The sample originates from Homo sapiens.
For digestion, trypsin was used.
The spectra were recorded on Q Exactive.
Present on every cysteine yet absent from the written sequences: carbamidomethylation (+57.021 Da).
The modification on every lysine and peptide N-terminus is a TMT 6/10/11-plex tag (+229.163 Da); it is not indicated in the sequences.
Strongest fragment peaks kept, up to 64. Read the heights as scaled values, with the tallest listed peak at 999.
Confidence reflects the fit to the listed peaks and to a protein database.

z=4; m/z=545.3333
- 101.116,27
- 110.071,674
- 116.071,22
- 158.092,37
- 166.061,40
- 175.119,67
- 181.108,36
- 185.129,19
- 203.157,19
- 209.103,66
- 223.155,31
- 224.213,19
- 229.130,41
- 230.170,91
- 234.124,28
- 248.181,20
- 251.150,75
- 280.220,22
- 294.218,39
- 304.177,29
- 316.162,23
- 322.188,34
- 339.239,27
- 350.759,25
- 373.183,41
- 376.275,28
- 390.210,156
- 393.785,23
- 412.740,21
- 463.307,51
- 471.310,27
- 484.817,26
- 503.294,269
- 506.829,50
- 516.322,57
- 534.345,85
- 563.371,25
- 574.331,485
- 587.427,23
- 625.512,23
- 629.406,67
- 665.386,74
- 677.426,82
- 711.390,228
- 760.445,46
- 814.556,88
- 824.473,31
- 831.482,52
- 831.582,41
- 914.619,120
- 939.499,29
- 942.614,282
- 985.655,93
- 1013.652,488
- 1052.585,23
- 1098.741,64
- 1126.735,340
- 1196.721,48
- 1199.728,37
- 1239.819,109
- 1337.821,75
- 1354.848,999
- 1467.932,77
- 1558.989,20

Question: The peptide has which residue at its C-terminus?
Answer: Arginine, written R.

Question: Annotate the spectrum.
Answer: y1 (175.119); y4 (390.210); y5 (503.294); y6 (574.331); y7 (711.390); y8 (824.473); y8^2+ (412.740); y9 (939.499); y10 (1052.585); b1 (587.427); b1^2+ (294.218); b2^2+ (350.759); b3 (814.556); b4 (942.614); b5 (1013.652); b6 (1126.735); b7 (1239.819); b8 (1354.848); b9 (1467.932); y1-17 (158.092); y2-17 (229.130); y3-17 (316.162); y4-17 (373.183); b8-17 (1337.821); a4 (914.619); a5 (985.655); a6 (1098.741); internal HA-28 (181.108); internal AL (185.129); internal HA (209.103); internal LH-28 (223.155); internal LH (251.150); internal LHA (322.188); H immonium (110.071); tag ion (230.170)

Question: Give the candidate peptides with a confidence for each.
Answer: KLNQALLDLHALGSAR, probability 99%

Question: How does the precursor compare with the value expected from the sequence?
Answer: A theoretical m/z of 545.3335 puts the error at -0.4 ppm.

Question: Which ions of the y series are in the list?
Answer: y1, y4, y5, y6, y7, y8, y9 and y10.

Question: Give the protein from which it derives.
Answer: Ferritin light chain (FTL, P02792), residues 106 to 121.